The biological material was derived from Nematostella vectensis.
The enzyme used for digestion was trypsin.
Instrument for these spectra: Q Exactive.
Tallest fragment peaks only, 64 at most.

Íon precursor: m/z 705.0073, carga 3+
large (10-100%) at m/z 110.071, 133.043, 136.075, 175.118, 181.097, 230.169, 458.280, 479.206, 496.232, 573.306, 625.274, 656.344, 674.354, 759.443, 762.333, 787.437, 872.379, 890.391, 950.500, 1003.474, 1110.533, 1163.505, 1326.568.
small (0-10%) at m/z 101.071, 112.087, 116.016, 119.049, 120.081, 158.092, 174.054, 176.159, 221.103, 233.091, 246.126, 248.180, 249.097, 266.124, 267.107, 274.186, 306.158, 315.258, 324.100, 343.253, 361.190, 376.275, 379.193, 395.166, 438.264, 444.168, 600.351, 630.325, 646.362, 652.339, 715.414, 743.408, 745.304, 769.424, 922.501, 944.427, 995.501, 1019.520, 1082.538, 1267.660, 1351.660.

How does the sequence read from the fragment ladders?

The neutral mass of the precursor (m/z 705.0073, 3+) is 2112.000 Da.

From a start of water plus a proton (19.018), the y ions read from the C-terminal end:
y1 175.118: +156.100 = R
y2 306.158: +131.040 = M
y3 496.232: +190.074 = W(+3.99)
y4 625.274: +129.042 = E
y5 762.333: +137.059 = H
y6 890.391: +128.058 = Q
y7 1003.474: +113.083 = L/I
y8 1163.505: +160.031 = C(+57.02)
y9 1326.568: +163.063 = Y
Gap between the last y ion and the whole peptide (MH+): 786.44 = a gap, not read here

b series, N-terminal residue first, counted from a proton (1.007):
b1 343.253: +342.246 = L/I with the terminal +229.16
b2 458.280: +115.027 = D
b3 573.306: +115.026 = D
b4 674.354: +101.048 = T
b5 787.437: +113.083 = L/I
b6 950.500: +163.063 = Y
b7 1110.533: +160.033 = C(+57.02)
b9 1351.660: +241.127 = perhaps L/I + Q (order unknown)

The match is the peptide (+229.16)-IDDTIYC(+57.02)IQHEW(+3.99)MR. Its calculated mass is 2111.997 Da. Telling L from I takes more than these masses.

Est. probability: 90%
Annotation: immonium Y at 136.075, b4 at 674.354, b5 at 787.437, immonium H at 110.071, y5 at 762.333, b3 at 573.306, immonium C(cam) at 133.043, y1 at 175.118, intact tag at 230.169, y6 at 890.391, b6 at 950.500, y4 at 625.274, y3 at 496.232, y7 at 1003.474, y8 at 1163.505, y3-NH3 at 479.206, y9 at 1326.568, b2 at 458.280, y6-H2O at 872.379, a5 at 759.443, b4-H2O at 656.344, b7 at 1110.533, int. HE-H2O at 249.097, immonium Q at 101.071, b1 at 343.253, int. HE at 267.107, immonium R-NH3 at 112.087, int. YC(+57.02) at 324.100, a7 at 1082.538, y1-NH3 at 158.092, y2 at 306.158, a4 at 646.362, int. QHE at 395.166, a1 at 315.258, y5-NH3 at 745.304, a6 at 922.501, b9 at 1351.660, b5-H2O at 769.424, int. QH at 266.124